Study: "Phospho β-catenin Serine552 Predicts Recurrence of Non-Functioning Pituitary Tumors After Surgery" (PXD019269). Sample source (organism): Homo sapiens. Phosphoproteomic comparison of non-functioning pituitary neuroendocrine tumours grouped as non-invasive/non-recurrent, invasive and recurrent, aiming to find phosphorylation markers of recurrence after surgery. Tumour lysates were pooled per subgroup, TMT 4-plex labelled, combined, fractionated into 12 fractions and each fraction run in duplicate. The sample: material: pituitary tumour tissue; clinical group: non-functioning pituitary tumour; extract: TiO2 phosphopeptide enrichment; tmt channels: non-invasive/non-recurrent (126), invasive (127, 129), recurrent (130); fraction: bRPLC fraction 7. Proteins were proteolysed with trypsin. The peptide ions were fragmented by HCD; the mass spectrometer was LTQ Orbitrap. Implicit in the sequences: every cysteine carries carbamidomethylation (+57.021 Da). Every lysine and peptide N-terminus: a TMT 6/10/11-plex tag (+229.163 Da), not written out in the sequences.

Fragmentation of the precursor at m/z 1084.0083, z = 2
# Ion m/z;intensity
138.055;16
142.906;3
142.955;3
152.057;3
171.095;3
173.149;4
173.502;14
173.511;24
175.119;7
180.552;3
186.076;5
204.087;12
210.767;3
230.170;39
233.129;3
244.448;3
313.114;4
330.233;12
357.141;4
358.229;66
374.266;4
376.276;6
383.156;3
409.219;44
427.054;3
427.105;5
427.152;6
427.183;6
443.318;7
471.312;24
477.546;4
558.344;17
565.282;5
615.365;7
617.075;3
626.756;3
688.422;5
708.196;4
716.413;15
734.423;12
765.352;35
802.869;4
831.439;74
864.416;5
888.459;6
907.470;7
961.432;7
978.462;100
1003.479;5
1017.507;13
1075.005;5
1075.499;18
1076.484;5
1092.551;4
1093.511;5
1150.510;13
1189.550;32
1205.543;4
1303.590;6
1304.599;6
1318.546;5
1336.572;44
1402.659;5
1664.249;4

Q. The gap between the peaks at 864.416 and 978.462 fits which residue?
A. Gap 114.046: asparagine (N), residue mass 114.043.

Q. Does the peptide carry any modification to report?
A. Yes, this peptide carries deamidation on N10.

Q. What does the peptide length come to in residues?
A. 19 residues.

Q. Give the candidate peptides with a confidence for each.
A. QISGTDGEGN(deam)NVPSGDFSR - confident

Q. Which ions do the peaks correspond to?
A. y1 = 175.119 | y3 = 409.219 | y7 = 765.352 | y8 = 864.416 | y9 = 978.462 | y11 = 1150.510 | y13 = 1336.572 | b1 = 358.229 | b2 = 471.312 | b3 = 558.344 | b4 = 615.365 | b5 = 716.413 | b6 = 831.439 | b7 = 888.459 | b8 = 1017.507 | b10 = 1189.550 | b11 = 1303.590 | b12 = 1402.659 | y9-NH3 = 961.432 | a1 = 330.233 | a2 = 443.318 | a5 = 688.422 | p-H2O++ = 1075.005 | p-NH3++ = 1075.499 | internal-PSGD = 357.141 | cleaved tag = 230.170 | b11 isotope = 1304.599

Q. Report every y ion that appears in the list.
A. y1, y3, y7, y8, y9, y11 and y13.

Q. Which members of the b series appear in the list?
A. b1, b2, b3, b4, b5, b6, b7, b8, b10, b11 and b12.